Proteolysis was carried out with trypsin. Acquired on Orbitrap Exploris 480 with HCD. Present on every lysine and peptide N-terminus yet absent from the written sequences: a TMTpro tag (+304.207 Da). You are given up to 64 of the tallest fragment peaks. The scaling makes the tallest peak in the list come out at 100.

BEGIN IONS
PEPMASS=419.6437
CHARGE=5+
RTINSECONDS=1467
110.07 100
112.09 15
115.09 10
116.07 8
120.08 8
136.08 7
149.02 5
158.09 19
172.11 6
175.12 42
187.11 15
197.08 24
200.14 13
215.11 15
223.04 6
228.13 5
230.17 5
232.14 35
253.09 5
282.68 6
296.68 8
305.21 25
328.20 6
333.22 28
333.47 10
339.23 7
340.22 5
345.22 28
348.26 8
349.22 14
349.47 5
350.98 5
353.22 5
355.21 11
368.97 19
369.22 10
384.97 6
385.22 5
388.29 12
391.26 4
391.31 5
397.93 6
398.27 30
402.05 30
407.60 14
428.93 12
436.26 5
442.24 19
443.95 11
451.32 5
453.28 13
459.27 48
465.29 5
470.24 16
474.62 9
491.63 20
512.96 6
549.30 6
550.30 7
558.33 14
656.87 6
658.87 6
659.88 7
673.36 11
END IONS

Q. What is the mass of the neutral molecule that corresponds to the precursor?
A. 2093.182 Da, from (m/z − 1.00728) × 5.

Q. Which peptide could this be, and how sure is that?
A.
* MRLM(+15.99)KHDVNLGR [98%]

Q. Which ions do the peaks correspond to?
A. Imm-H = 110.07, Imm-R-NH3 = 112.09, y1-NH3 = 158.09, y1 = 175.12, int NL-CO = 200.14, y2-NH3 = 215.11, int NL = 228.13, y2 = 232.14, int HD = 253.09, b2++ = 296.68, cleaved tag = 305.21, y3-NH3 = 328.20, y3 = 345.22, b3++ = 353.22, b5+++ = 428.93, b1 = 436.26, y4-NH3 = 442.24, y4 = 459.27, b6+++ = 474.62, b7+++ = 512.96, y5 = 558.33, y6 = 673.36

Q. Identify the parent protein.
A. Pre-mRNA-processing-splicing factor 8 (PRPF8, Q6P2Q9), residues 1140 to 1151.

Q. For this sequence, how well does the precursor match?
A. By calculation the m/z is 419.6442, which means an error of -1.2 ppm.

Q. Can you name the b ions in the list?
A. b1, b2, b3, b5, b6 and b7.

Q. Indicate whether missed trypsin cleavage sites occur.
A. Missed cleavage count: 2; located after R2 and K5.